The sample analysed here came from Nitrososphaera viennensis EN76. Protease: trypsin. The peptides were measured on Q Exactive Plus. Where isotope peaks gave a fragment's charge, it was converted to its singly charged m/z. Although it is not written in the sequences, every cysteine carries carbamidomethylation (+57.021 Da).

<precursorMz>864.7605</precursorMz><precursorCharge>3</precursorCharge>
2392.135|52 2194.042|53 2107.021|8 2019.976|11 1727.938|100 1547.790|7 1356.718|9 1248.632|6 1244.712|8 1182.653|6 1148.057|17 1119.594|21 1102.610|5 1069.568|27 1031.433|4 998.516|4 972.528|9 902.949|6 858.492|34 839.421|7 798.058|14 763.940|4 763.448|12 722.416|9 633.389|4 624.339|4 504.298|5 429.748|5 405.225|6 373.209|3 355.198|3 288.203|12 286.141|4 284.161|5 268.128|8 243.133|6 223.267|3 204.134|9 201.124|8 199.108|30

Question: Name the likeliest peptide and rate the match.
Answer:
* ISPTSSSQQEGELEFNPEKVVMR (99%)

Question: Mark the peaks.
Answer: y3 +VMR (405.225), y4 +V (504.298), y7 +PEK (858.492), y7^2 (429.748), y8 +N (972.528), y9 +F (1119.594), y10 +E (1248.632), y13 +GEL (1547.790), y15^2 +QE (902.949), y17 +SQ (2019.976), y18 +S (2107.021), y19 +S (2194.042), y20^2 +T (1148.057), y21 +P (2392.135), y21^3 (798.058), b2 +IS (201.124), internal PT (199.108), internal EL (243.133), internal SPT-H2O (268.128), internal SPT (286.141), internal PEK (355.198)